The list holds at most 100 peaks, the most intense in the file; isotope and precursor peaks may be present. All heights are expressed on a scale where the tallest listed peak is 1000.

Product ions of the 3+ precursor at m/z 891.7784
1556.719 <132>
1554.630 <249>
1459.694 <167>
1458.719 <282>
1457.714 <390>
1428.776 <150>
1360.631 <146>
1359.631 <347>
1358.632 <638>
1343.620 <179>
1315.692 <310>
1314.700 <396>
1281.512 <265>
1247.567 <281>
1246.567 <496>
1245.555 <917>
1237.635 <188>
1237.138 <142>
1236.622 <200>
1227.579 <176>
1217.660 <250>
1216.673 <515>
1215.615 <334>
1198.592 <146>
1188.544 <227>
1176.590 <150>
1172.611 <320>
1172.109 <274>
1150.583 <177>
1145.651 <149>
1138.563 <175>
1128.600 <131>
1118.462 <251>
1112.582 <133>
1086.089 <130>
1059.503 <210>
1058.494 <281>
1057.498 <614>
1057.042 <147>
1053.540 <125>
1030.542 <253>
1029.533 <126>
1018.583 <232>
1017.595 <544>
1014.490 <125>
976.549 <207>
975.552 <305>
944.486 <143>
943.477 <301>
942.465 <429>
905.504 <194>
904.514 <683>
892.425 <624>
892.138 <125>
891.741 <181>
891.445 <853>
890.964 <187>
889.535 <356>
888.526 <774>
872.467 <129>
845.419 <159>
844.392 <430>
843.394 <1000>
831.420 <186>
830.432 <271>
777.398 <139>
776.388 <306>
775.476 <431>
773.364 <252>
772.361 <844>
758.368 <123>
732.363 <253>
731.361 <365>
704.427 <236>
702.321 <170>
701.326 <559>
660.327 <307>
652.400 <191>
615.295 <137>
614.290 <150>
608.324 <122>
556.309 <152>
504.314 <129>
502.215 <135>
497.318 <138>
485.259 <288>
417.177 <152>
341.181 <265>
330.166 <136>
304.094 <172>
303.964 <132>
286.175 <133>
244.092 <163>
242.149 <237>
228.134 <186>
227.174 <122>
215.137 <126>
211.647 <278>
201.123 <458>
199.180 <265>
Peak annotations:
843.394: y7
1245.555: y11
891.445: precursor(3+)
772.361: y6
1358.632: y12
1057.498: y9
701.326: y5
1246.567: y11+i
844.392: y7+i
942.465: y8
1314.700: b13
1457.714: y13
1359.631: y12+i
1215.615: b12
1315.692: b13+i
776.388: b8
943.477: y8+i
485.259: y3
1458.719: y13+i
1247.567: y11+2i
1058.494: y9+i
341.181: int. PDK
773.364: y6+i
242.149: int. VAA
1188.544: y10
1059.503: y9+2i
652.400: int. PDKVVI
304.094: int. GMD
417.177: int. IGMD
556.309: b6
614.290: y4
1360.631: y12+2i
1198.592: b12-17
944.486: y8+2i
777.398: b8+i
615.295: y4+i
286.175: b3
758.368: b8-18
608.324: b12(2+)
Proposed peptide: TAIQAAGYPDKVVIGMDVAASEFYR selected as M+1 [0.50]; or TAIQ(deam)AAGYPDKVVIGMDVAASEFYR [0.05]
Deamidation and a 13C precursor both add about 1 Da.
Precursor neutral mass: 2672.313 Da (M+1 peak)

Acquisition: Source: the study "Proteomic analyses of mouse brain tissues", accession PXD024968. The material is from Mus musculus. Proteolysis: trypsin. Spectra were acquired by HCD fragmentation; the instrument was Q Exactive HF.